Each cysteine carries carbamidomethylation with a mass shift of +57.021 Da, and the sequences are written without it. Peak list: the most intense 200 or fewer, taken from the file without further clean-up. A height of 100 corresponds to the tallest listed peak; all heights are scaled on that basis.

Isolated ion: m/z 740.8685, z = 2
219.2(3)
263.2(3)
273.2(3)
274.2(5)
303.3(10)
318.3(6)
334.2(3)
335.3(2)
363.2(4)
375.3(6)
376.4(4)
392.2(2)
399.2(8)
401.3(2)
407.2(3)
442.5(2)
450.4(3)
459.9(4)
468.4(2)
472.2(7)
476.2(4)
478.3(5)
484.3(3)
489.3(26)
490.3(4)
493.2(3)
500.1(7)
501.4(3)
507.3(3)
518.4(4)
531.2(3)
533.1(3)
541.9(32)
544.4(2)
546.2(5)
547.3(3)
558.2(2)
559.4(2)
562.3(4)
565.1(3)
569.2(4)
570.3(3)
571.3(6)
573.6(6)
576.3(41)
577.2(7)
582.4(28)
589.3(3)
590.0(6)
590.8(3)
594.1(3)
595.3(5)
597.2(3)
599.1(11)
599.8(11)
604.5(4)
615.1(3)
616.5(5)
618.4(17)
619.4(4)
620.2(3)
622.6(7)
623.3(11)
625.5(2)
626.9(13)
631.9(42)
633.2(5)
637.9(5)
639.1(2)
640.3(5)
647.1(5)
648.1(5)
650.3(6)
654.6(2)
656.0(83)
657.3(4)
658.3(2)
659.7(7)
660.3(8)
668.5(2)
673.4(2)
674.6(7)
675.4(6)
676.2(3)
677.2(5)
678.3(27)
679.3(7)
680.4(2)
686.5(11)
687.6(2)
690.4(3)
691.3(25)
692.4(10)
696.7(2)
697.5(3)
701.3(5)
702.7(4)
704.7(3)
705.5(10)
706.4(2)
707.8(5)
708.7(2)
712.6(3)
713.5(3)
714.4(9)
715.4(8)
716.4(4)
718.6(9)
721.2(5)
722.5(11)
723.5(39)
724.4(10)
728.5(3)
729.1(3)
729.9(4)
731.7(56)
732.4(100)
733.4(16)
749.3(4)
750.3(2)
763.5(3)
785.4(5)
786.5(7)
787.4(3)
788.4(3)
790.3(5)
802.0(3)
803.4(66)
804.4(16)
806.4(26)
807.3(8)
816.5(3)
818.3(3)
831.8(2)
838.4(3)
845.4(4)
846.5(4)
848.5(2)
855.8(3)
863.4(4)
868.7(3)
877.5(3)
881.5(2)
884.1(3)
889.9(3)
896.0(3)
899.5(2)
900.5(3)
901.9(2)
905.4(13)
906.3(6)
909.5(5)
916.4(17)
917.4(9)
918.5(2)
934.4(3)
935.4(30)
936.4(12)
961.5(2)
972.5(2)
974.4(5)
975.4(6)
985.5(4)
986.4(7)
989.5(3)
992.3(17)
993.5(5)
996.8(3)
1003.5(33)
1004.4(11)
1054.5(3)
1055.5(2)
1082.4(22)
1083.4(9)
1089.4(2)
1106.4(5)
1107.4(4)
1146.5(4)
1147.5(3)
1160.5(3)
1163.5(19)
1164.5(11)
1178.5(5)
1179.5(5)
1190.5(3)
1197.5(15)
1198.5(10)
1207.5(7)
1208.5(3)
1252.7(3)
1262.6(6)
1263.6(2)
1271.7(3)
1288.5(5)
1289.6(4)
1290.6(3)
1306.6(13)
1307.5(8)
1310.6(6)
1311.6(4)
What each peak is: [(274.2, "y2"), (375.3, "y3"), (489.3, "y4"), (618.4, "y5"), (732.4, "y6"), (803.4, "y7"), (916.4, "y8"), (1003.5, "y9"), (1163.5, "y10"), (582.4, "y10^2+"), (1262.6, "y11"), (631.9, "y11^2+"), (705.5, "y12^2+"), (478.3, "b4"), (565.1, "b5"), (678.3, "b6"), (749.3, "b7"), (863.4, "b8"), (992.3, "b9"), (1106.4, "b10"), (1207.5, "b11"), (1306.6, "b12"), (785.4, "y7-H2O"), (985.5, "y9-H2O"), (660.3, "b6-H2O"), (975.4, "b9-NH3"), (1089.4, "b10-NH3"), (1190.5, "b11-NH3"), (1288.5, "b12-H2O"), (731.7, "prec-H2O^2+"), (490.3, "y4 iso1"), (619.4, "y5 iso1"), (679.3, "b6 iso1"), (733.4, "y6 iso1"), (750.3, "b7 iso1"), (804.4, "y7 iso1"), (917.4, "y8 iso1"), (993.5, "b9 iso1"), (1004.4, "y9 iso1"), (1107.4, "b10 iso1"), (1164.5, "y10 iso1"), (1208.5, "b11 iso1"), (1263.6, "y11 iso1"), (1307.5, "b12 iso1")]
Sequence: AFVCSLANENTVR, probable, 90%
Precursor error: +5.7 ppm | Share of listed intensity explained: 40% | Backbone bonds with an ion: 12 of 12 | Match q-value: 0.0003

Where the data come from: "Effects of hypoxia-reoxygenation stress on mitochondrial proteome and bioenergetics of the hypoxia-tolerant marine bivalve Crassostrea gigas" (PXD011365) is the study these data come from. Organism: Magallana gigas. The sample: material: gill mitochondria; extract: phosphoprotein-enriched mitochondrial proteins. Protease for the digest: trypsin. Precursors were fragmented using CID. Fragment masses are of low resolution, good to about 0.5 m/z.